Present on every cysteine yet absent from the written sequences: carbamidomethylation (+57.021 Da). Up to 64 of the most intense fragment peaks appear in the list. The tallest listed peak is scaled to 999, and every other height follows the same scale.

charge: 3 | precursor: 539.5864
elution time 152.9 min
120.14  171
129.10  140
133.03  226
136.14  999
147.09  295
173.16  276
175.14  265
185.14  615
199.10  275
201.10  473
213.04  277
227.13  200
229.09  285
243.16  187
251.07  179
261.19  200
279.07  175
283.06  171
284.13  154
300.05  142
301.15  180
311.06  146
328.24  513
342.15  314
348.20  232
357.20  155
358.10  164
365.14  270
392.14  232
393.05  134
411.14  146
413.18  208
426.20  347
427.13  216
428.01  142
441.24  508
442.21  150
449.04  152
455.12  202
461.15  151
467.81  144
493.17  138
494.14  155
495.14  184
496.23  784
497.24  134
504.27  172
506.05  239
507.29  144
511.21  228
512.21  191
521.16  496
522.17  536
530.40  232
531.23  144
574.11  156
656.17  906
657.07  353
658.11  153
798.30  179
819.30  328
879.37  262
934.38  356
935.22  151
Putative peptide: VLDILEDYCMW(kyn)R [fairly high, 90%]
Formula: C71H109N17O22S2 | Theoretical neutral mass: 1615.7375 Da | Error: -0.0 ppm | Share of listed intensity explained: 43% | Bonds covered: 9 of 11 | From protein: SWI/SNF-related matrix-associated actin-dependent regulator of chromatin subfamily A member 5 (Smarca5, Q91ZW3)
Annotation:
120.14  171 unknown
129.10  140 unknown
133.03  226 unknown
136.14  999 imm. Y
147.09  295 unknown
173.16  276 unknown
175.14  265 y1
185.14  615 a2
199.10  275 unknown
201.10  473 unknown
213.04  277 b2
227.13  200 unknown
229.09  285 unknown
243.16  187 unknown
251.07  179 unknown
261.19  200 unknown
279.07  175 unknown
283.06  171 unknown
284.13  154 unknown
300.05  142 unknown
301.15  180 unknown
311.06  146 unknown
328.24  513 b3
342.15  314 b6++
348.20  232 unknown
357.20  155 unknown
358.10  164 unknown
365.14  270 y2
392.14  232 unknown
393.05  134 unknown
411.14  146 unknown
413.18  208 unknown
426.20  347 unknown
427.13  216 unknown
428.01  142 unknown
441.24  508 b4
442.21  150 b4 13C
449.04  152 unknown
455.12  202 unknown
461.15  151 unknown
467.81  144 y6++
493.17  138 unknown
494.14  155 unknown
495.14  184 unknown
496.23  784 y3
497.24  134 y3 13C
504.27  172 unknown
506.05  239 unknown
507.29  144 unknown
511.21  228 unknown
512.21  191 unknown
521.16  496 unknown
522.17  536 unknown
530.40  232 unknown
531.23  144 unknown
574.11  156 unknown
656.17  906 y4
657.07  353 y4 13C
658.11  153 unknown
798.30  179 b7
819.30  328 y5
879.37  262 unknown
934.38  356 y6
935.22  151 y6 13C

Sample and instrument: Species: Mus musculus. Digest: trypsin. Method used for fragmentation: HCD. MS2 resolution: low (0.5 m/z tolerance).